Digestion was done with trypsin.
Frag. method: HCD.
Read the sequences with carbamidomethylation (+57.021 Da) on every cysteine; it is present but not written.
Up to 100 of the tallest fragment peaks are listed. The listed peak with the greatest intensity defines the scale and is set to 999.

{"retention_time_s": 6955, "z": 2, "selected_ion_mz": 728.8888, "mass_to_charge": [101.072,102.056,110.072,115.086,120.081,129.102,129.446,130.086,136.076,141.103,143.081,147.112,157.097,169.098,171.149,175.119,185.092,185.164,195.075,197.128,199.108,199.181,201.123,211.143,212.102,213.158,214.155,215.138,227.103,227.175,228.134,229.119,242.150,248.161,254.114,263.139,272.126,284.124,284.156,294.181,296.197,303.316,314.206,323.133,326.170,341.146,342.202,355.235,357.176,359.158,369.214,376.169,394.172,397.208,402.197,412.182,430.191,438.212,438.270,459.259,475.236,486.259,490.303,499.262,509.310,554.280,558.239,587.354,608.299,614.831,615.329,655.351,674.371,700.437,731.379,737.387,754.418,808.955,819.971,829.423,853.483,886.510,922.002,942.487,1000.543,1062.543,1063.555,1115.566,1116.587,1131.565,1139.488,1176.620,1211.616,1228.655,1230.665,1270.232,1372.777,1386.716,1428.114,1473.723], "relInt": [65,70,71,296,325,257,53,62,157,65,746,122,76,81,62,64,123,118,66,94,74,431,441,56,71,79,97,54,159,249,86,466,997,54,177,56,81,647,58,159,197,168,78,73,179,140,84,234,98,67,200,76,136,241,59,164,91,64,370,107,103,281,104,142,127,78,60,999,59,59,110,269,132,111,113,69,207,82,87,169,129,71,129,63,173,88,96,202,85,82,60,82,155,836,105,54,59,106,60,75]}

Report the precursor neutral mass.
The m/z less the proton mass (1.00728), all multiplied by 2, is 1455.763 Da.

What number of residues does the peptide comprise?
The peptide has 13 residues.

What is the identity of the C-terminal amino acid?
Lysine, symbol K.

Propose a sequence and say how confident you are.
- DLIDNGEIPPVFK (prob. 99%)

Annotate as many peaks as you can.
* 587.354 = y5
* 1228.655 = y11
* 229.119 = b2
* 201.123 = a2
* 120.081 = F immonium
* 129.102 = y1-18
* 397.208 = internal GEIP
* 1115.566 = y10
* 1000.543 = y9
* 294.181 = y2
* 147.112 = y1
* 700.437 = y6
* 490.303 = y4
* 342.202 = b3
* 314.206 = a3
* 886.510 = y8
* 102.056 = E immonium
* 130.086 = y1-17
* 614.831 = y11^2

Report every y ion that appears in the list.
y1, y2, y4, y5, y6, y8, y9, y10 and y11.